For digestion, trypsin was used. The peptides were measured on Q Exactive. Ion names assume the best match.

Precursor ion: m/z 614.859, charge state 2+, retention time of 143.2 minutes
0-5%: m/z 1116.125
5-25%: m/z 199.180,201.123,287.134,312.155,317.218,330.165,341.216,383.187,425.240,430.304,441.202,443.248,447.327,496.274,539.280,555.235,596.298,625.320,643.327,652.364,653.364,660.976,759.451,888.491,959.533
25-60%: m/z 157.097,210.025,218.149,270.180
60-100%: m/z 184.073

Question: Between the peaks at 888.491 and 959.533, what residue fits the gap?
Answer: The interval measures 71.042 and matches alanine (A), residue mass 71.037.

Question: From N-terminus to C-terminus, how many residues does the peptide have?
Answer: Number of residues: 11.

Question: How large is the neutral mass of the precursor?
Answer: It is 1227.703 Da, since (m/z − 1.00728) × 2 gives that value.

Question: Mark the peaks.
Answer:
  157.097 b1
  201.123 y2-NH3
  218.149 y2
  270.180 b2
  312.155 int(ESI-H2O)
  317.218 y3
  330.165 int(ESI)
  341.216 b3
  430.304 y4
  443.248 int(SIEL)
  539.280 b5-H2O
  652.364 b6-H2O
  759.451 y7
  888.491 y8
  959.533 y9

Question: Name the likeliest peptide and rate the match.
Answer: [Carbamyl]-LLAESIELVKA
How sure: 90%
Not ruled out: nothing close